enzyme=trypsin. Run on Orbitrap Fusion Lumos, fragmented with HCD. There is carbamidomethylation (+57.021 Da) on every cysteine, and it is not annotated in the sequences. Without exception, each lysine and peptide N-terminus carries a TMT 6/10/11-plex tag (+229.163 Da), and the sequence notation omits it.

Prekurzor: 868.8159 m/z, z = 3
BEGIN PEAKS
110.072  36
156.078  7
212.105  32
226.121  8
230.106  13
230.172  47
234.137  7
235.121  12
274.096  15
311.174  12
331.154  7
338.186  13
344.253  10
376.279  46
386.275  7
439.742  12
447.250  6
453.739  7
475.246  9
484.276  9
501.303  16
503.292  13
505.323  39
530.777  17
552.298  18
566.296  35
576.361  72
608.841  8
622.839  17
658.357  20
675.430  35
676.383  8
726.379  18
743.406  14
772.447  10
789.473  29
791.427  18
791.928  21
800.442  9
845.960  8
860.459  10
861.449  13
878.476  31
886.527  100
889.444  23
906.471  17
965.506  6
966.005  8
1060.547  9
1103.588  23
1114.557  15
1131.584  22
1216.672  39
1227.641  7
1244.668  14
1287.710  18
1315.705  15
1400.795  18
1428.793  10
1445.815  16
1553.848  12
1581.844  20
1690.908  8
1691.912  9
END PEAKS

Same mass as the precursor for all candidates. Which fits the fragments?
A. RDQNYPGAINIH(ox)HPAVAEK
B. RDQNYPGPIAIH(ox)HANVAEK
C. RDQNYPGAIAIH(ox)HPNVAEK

Option C, RDQNYPGAIAIH(ox)HPNVAEK. Matched fragment ions of the b and y series: 16 for A, 13 for B and 23 for C.

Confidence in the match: highly likely
Annotation: 110.072 Imm-H; 212.105 internal-PN; 226.121 internal-PGA; 230.172 tag ion; 235.121 internal-HP; 311.174 internal-PNV; 338.186 internal-AIH(ox); 376.279 y1; 386.275 b1; 453.739 b5^2+; 475.246 internal-AIH(ox)H; 484.276 b2-NH3; 501.303 b2; 503.292 y7-H2O^2+; 505.323 y2; 530.777 b7^2+; 566.296 b8^2+; 576.361 y3; 622.839 b9^2+; 658.357 b10^2+; 675.430 y4; 726.379 b4-NH3; 743.406 b4; 772.447 y5-NH3; 789.473 y5; 791.427 b12^2+; 791.928 b12^2+ isotope; 878.476 a5; 886.527 y6; 889.444 b5-NH3; 906.471 b5; 965.506 b15^2+; 966.005 b15^2+ isotope; 1060.547 b7; 1103.588 a8; 1114.557 b8-NH3; 1131.584 b8; 1216.672 a9; 1227.641 b9-NH3; 1244.668 b9; 1287.710 a10; 1315.705 b10; 1400.795 a11; 1428.793 b11; 1553.848 a12; 1581.844 b12